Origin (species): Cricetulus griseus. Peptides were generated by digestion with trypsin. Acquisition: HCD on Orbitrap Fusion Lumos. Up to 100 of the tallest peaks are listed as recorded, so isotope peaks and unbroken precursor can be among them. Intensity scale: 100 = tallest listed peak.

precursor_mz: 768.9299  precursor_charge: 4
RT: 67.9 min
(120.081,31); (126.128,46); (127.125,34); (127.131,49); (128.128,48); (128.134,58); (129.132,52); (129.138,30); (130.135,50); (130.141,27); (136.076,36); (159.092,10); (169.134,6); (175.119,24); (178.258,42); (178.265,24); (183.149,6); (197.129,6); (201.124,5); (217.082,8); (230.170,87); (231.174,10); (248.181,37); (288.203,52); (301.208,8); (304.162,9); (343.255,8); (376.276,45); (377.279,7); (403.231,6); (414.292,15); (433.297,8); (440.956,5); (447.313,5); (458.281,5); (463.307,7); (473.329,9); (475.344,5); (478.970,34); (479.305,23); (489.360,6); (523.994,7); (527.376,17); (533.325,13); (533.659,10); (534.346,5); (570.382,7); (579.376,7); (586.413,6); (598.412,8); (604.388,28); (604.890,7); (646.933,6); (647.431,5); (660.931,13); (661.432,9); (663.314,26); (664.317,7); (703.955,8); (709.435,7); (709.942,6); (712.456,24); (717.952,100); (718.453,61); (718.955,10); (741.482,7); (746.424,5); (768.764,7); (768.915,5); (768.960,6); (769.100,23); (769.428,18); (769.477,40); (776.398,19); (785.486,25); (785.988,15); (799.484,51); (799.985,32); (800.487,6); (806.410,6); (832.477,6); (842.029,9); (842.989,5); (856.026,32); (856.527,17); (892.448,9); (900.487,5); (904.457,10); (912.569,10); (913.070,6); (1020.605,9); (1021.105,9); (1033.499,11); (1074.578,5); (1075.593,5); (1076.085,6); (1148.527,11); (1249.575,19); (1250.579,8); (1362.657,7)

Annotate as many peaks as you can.
126.128 is tag reporter, 127.125 is tag reporter, 127.131 is tag reporter, 128.128 is tag reporter, 128.134 is tag reporter, 129.132 is tag reporter, 129.138 is tag reporter, 130.135 is tag reporter, 130.141 is tag reporter, 136.076 is immonium Y, 175.119 is y1, 217.082 is int(TD), 230.170 is tag ion, 231.174 is tag ion isotope, 288.203 is y2, 403.231 is y3, 440.956 is b8^3+, 447.313 is b4-18^2+, 478.970 is b9^3+, 479.305 is b9^3+ isotope, 533.325 is b10^3+, 533.659 is b10^3+ isotope, 604.388 is b7^2+, 604.890 is b7^2+ isotope, 660.931 is b8^2+, 661.432 is b8^2+ isotope, 663.314 is y5, 664.317 is y5 isotope, 709.435 is b9-17^2+, 709.942 is b9-17^2+ isotope, 717.952 is b9^2+, 718.453 is b9^2+ isotope, 718.955 is b9^2+ 2nd isotope, 776.398 is y6, 799.484 is b10^2+, 799.985 is b10^2+ isotope, 800.487 is b10^2+ 2nd isotope, 856.026 is b11^2+, 856.527 is b11^2+ isotope, 904.457 is y7, 912.569 is b12^2+, 913.070 is b12^2+ isotope, 1020.605 is b14^2+, 1021.105 is b14^2+ isotope, 1033.499 is y8, 1148.527 is y9, 1249.575 is y10, 1250.579 is y10 isotope, 1362.657 is y11

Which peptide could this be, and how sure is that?
[TMT6plex]-RK[TMT6plex]PAPAQLNYLLTDEQIMEDLR 99%

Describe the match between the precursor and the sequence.
Computed m/z 768.9284, giving +2.0 ppm error.

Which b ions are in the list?
b7, b8, b9, b10, b11, b12 and b14.

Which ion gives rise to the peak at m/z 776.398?
m/z 776.398 is due to y6, that is, the last 6 residues (IMEDLR), charge 1+.